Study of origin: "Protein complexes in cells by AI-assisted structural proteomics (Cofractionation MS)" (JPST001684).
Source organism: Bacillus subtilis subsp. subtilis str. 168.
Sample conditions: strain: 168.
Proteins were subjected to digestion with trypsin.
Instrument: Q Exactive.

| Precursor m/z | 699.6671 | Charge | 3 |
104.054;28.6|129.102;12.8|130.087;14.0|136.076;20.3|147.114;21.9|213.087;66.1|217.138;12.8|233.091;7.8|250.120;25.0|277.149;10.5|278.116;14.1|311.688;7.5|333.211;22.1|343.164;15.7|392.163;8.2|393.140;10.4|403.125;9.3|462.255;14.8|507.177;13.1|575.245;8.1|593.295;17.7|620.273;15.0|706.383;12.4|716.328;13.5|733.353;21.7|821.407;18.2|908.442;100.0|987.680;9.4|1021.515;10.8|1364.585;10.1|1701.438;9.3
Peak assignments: 104.054 [immonium M] | 129.102 [y1-H2O] | 130.087 [y1-NH3] | 136.076 [immonium Y] | 147.114 [y1] | 213.087 [int. PD] | 250.120 [a2] | 278.116 [b2] | 333.211 [y3] | 343.164 [int. NDL] | 392.163 [b3] | 393.140 [int. YND] | 462.255 [y4] | 507.177 [b4] | 593.295 [y5] | 620.273 [b5] | 706.383 [y6] | 716.328 [b6-NH3] | 733.353 [b6] | 821.407 [y7] | 908.442 [y8] | 1021.515 [y9]
Sequence: NYNDLLPDMLSDLMESVK
Confidence: 99%
Runners-up: none
Formula: C90H145N21O32S2
Theoretical neutral mass: 2095.9806 Da
Precursor error: -0.5 ppm
Matched intensity: 85%
Cleavages seen: 13 of 17
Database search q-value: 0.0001
Protein match: Dihydropteroate synthase (sul, P28822)
Neutral mass: 2095.979 Da
Stretches of unproven order: N1-Y2, P7-M9, S16-V17